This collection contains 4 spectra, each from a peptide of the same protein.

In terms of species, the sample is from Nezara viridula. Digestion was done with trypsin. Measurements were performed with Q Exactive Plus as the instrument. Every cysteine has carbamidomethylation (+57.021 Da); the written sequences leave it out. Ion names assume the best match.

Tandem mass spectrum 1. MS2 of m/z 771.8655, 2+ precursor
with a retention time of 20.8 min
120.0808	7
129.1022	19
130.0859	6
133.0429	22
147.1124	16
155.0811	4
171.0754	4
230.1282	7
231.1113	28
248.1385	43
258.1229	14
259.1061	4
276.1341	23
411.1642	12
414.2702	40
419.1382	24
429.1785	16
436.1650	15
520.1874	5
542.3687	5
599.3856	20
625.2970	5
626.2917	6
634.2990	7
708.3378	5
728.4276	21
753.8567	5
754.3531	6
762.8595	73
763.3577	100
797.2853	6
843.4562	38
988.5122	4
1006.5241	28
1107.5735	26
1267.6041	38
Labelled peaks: 120.0808 immonium F | 129.1022 y1-H2O | 130.0859 y1-NH3 | 133.0429 immonium C(cam) | 147.1124 y1 | 155.0811 int GP | 248.1385 a2 | 258.1229 b2-H2O | 259.1061 b2-NH3 | 276.1341 b2 | 414.2702 y4 | 419.1382 b3-NH3 | 436.1650 b3 | 520.1874 b4-NH3 | 542.3687 y5 | 599.3856 y6 | 625.2970 y11-H2O++ | 634.2990 y11++ | 728.4276 y7 | 762.8595 precursor-H2O++ | 763.3577 precursor-NH3++ | 797.2853 b6-H2O | 843.4562 y8 | 988.5122 y9-H2O | 1006.5241 y9 | 1107.5735 y10 | 1267.6041 y11
Possible identities:
1. QFCTYDEGKGPIK	very strong

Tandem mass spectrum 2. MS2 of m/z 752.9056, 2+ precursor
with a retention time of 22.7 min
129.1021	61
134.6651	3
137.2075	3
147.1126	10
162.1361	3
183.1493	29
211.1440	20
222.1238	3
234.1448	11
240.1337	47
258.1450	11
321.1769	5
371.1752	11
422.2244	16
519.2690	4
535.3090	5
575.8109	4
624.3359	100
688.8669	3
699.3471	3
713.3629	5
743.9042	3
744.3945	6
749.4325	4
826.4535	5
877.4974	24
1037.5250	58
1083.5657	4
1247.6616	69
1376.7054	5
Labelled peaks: 129.1021 y1-H2O | 147.1126 y1 | 183.1493 int PI-CO | 211.1440 int PI | 234.1448 y2 | 240.1337 b2-H2O | 258.1450 b2 | 321.1769 y3 | 371.1752 int PIC | 422.2244 y4 | 519.2690 y10++ | 535.3090 y5 | 575.8109 y11++ | 624.3359 y12++ | 743.9042 precursor-H2O++ | 744.3945 precursor-NH3++ | 749.4325 y7 | 877.4974 y9 | 1037.5250 y10 | 1247.6616 y12 | 1376.7054 y13
Possible identities:
1. KEPICGATIITSSK	very strong

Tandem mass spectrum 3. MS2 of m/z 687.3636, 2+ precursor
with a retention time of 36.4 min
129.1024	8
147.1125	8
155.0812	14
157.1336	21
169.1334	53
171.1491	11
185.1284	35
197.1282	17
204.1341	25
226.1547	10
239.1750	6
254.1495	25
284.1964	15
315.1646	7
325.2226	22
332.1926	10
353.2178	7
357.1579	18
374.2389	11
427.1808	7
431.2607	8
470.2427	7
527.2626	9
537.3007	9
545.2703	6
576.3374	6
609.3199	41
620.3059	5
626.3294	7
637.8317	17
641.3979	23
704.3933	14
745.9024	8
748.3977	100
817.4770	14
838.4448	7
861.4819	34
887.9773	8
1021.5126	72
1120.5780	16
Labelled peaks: 129.1024 a2 | 147.1125 y1 | 155.0812 int GP | 169.1334 int PV-CO | 197.1282 int PV | 204.1341 y2 | 226.1547 a3 | 254.1495 b3 | 325.2226 a4 | 353.2178 b4 | 357.1579 int PVC | 374.2389 y4 | 470.2427 int PVCL | 537.3007 y5 | 545.2703 int PNYGL | 609.3199 y11++ | 626.3294 b6 | 637.8317 y12++ | 748.3977 y7 | 861.4819 y8 | 1021.5126 y9 | 1120.5780 y10
Possible identities:
1. VGPVCLPNYGLGK	very strong

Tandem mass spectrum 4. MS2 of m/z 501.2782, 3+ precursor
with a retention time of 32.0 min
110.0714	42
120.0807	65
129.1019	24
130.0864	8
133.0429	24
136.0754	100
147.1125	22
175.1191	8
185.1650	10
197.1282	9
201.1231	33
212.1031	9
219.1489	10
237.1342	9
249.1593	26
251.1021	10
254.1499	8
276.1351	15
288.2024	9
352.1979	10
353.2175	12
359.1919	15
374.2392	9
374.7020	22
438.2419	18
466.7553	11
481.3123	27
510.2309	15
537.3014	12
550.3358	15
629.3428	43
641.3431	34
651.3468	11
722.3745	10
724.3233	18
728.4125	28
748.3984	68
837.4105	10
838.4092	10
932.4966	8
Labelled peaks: 129.1019 y1-H2O | 130.0864 y1-NH3 | 133.0429 immonium C(cam) | 136.0754 immonium Y | 147.1125 y1 | 254.1499 int VGP | 353.2175 int VGPV | 374.2392 y4 | 374.7020 y7++ | 481.3123 b5 | 537.3014 y5 | 641.3431 b6 | 651.3468 y6 | 748.3984 y7
Possible identities:
1. KVGPVCLPNYGLGK	very strong

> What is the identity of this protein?
Peptidase S1 domain-containing protein (NEZAVI_LOCUS10967, A0A9P0HGG3).

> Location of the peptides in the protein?
KEPICGATIITSSK (63-76), KVGPVCLPNYGLGK (142-155), VGPVCLPNYGLGK (143-155), QFCTYDEGKGPIK (203-215).

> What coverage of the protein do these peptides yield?
The peptides include 41 of the 276 residues of the protein (15%).